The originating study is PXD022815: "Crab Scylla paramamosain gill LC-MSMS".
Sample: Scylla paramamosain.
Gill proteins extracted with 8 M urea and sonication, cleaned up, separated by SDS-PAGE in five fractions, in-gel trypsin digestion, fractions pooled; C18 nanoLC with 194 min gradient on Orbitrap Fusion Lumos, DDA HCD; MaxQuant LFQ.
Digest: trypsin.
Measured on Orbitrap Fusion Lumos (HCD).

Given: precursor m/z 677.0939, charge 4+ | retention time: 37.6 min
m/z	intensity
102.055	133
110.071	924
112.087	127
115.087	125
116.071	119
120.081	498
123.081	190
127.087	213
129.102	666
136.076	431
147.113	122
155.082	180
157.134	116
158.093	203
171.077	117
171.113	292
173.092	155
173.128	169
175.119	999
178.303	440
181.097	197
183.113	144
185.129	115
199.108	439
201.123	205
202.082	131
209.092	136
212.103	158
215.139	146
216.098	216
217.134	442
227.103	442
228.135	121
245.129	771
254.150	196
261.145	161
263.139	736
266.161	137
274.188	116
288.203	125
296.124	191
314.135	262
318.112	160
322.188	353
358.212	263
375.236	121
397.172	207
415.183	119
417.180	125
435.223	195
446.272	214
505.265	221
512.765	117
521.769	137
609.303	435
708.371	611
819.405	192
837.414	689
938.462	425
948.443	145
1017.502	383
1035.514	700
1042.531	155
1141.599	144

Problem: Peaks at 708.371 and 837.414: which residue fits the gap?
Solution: Between the peaks lies a gap of 129.043, matching glutamate (E), for which the residue mass is 129.043.

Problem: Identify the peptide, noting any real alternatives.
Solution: LAHKDFTATGVITNSNPTEVM(+31.99)ATVR (highly likely, 90%)

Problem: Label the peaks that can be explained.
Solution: 175.119 [y1] | 274.188 [y2] | 375.236 [y3] | 446.272 [y4] | 609.303 [y5] | 708.371 [y6] | 837.414 [y7] | 938.462 [y8] | 1035.514 [y9] | 185.129 [b2] | 322.188 [b3] | 1042.531 [b10] | 521.769 [b10²⁺] | 1141.599 [b11] | 158.093 [y1-NH3] | 358.212 [y3-NH3] | 819.405 [y7-H2O] | 1017.502 [y9-H2O] | 217.134 [b4-NH3²⁺] | 512.765 [b10-H2O²⁺] | 157.134 [a2] | 155.082 [int(TA-H2O)] | 171.113 [int(PT-CO)] | 173.092 [int(TA)] | 173.128 [int(TV-CO)] | 181.097 [int(PT-H2O)] | 183.113 [int(TV-H2O)] | 199.108 [int(PT)] | 201.123 [int(TV)] | 202.082 [int(NS)] | 212.103 [int(NP)] | 215.139 [int(IT)] | 216.098 [int(TN)] | 266.161 [int(HK)] | 102.055 [imm E] | 110.071 [imm H] | 112.087 [imm R-NH3] | 120.081 [imm F]